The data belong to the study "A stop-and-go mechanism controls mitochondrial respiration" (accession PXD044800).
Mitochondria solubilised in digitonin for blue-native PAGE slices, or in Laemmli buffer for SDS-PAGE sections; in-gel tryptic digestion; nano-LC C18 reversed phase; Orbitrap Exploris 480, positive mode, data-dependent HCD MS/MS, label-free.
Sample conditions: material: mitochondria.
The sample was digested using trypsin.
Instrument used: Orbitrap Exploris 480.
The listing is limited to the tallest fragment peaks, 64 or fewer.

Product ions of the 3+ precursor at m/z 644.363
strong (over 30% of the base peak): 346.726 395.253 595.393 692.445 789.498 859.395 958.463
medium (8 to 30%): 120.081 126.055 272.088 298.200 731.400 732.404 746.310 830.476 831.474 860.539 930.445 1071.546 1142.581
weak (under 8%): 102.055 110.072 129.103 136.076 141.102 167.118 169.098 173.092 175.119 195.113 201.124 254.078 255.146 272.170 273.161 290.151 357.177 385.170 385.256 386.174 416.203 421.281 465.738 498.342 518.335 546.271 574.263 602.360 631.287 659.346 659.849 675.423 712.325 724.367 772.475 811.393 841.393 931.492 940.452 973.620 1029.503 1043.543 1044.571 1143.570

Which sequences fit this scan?
FSTTHGDIVLAPPPIIPR
ID confidence: 99%

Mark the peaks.
110.072 → H immonium
120.081 → F immonium
141.102 → int AP-CO
167.118 → int PP-CO
169.098 → int AP
175.119 → y1
195.113 → int PP
255.146 → y2-NH3
272.170 → y2
298.200 → y5++
346.726 → y6++
385.256 → y3
395.253 → y7++
421.281 → int PPII
498.342 → y4
518.335 → int PPPII
546.271 → a5
574.263 → b5
595.393 → y5
631.287 → b6
659.849 → b13-H2O++
675.423 → y6-NH3
692.445 → y6
746.310 → b7
772.475 → y7-NH3
789.498 → y7
859.395 → b8
860.539 → y8
940.452 → b9-H2O
958.463 → b9
973.620 → y9
1071.546 → b10
1142.581 → b11

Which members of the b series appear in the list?
b5, b6, b7, b8, b9, b10 and b11.